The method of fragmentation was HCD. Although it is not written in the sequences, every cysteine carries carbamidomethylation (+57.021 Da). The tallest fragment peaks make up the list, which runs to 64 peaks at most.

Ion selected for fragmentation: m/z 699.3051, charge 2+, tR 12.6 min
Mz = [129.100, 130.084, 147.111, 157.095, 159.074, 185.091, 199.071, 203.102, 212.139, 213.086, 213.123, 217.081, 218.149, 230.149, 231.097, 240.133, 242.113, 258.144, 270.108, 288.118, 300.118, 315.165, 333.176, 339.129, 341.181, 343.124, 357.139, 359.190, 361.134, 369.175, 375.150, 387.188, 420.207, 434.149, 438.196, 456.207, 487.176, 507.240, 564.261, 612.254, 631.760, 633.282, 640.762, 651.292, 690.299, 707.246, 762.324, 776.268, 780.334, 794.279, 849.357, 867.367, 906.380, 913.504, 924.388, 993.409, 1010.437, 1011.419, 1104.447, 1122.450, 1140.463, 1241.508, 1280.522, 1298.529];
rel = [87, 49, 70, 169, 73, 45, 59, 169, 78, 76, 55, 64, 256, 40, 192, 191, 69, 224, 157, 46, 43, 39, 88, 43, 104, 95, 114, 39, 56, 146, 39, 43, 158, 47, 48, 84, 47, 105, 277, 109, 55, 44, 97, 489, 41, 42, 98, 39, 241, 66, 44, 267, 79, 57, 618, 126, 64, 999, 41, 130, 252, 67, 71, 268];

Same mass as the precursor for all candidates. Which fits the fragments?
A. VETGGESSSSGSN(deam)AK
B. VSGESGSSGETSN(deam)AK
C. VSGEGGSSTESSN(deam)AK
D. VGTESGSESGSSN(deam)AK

Selected: D, VGTESGSESGSSN(deam)AK.

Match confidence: 0.99
Matched peaks: y1 at 147.111; y2 at 218.149; y3 at 333.176; y4 at 420.207; y5 at 507.240; y6 at 564.261; y7 at 651.292; y8 at 780.334; y9 at 867.367; y10 at 924.388; y11 at 1011.419; y12 at 1140.463; y13 at 1241.508; y14 at 1298.529; b2 at 157.095; b3 at 258.144; b4 at 387.188; y1-NH3 at 130.084; y3-H2O at 315.165; y7-H2O at 633.282; y8-H2O at 762.324; y9-H2O at 849.357; y10-H2O at 906.380; y11-H2O at 993.409; y12-H2O at 1122.450; y13-H2O++ at 612.254; y14-H2O at 1280.522; y14-H2O++ at 640.762; b3-H2O at 240.133; b4-H2O at 369.175; b5-H2O at 456.207; a2 at 129.100; a3 at 230.149; a4 at 359.190; parent-H2O++ at 690.299; int GT at 159.074; int ES-H2O at 199.071; int TE-CO at 203.102; int TE-H2O at 213.086; int ES at 217.081; int TE at 231.097; int GTE-H2O at 270.108; int GTE at 288.118; int ESGS at 361.134; int GTES at 375.150